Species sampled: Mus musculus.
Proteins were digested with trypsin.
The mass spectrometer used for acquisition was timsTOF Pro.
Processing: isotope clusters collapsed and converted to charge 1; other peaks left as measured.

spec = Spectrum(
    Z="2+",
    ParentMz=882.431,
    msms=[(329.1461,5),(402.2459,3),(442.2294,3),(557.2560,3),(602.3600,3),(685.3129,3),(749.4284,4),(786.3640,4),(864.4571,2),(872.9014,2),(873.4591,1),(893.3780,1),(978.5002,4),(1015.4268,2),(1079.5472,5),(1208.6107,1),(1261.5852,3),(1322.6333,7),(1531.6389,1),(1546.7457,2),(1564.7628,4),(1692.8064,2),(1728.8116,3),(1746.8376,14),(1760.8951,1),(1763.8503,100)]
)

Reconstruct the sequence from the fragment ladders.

The neutral mass calculated from the precursor m/z 882.431 and charge 2+ is 1762.847 Da.

The y ladder begins at 19.018 (water plus a proton) and is read from the C-terminus:
y? 402.2459: +383.2281 = unidentified residues
y? 602.3600: +200.1141 = perhaps L/I + S, or T + V (order unknown)
y? 749.4284: +147.0684 = F
y? 864.4571: +115.0287 = D
y? 978.5002: +114.0431 = N
y? 1079.5472: +101.0470 = T
y? 1322.6333: +243.0861 = perhaps D + Q, or E + N, or G + W (order unknown)
y? 1564.7628: +242.1295 = perhaps E + L/I, or K + N (order unknown)
y? 1692.8064: +128.0436 = Q
Intact peptide (MH+) less the final y ion: 71.05 = A

b series read N-terminus first; origin at a proton (1.007):
b? 329.1461: +328.1388 = unidentified residues
b? 442.2294: +113.0833 = L/I
b? 557.2560: +115.0266 = D
b? 685.3129: +128.0569 = Q
b? 786.3640: +101.0511 = T
b? 1015.4268: +229.0628 = perhaps D + N (order unknown)

Joining the ladders at b 329.1461 and y 1564.7628: 129.05 = E

From these steps alone: AQELDQTNDF<200.1141><383.2281>. I and L are not distinguished.

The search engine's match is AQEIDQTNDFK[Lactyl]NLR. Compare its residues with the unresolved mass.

K[Lactyl] weighs 200.116, for the gap of 200.1141.
NLR weighs 383.228, for the gap of 383.2281.
The whole peptide comes to 1762.849 Da, against 1762.847 measured.

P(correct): 90%
Peak assignments:
329.1461	b3+
402.2459	y3+
442.2294	b4+
557.2560	b5+
602.3600	y4+
685.3129	b6+
749.4284	y5+
786.3640	b7+
864.4571	y6+
978.5002	y7+
1015.4268	b9+
1079.5472	y8+
1322.6333	y10+
1546.7457	y12-H2O+
1564.7628	y12+
1692.8064	y13+
1763.8503	precursor+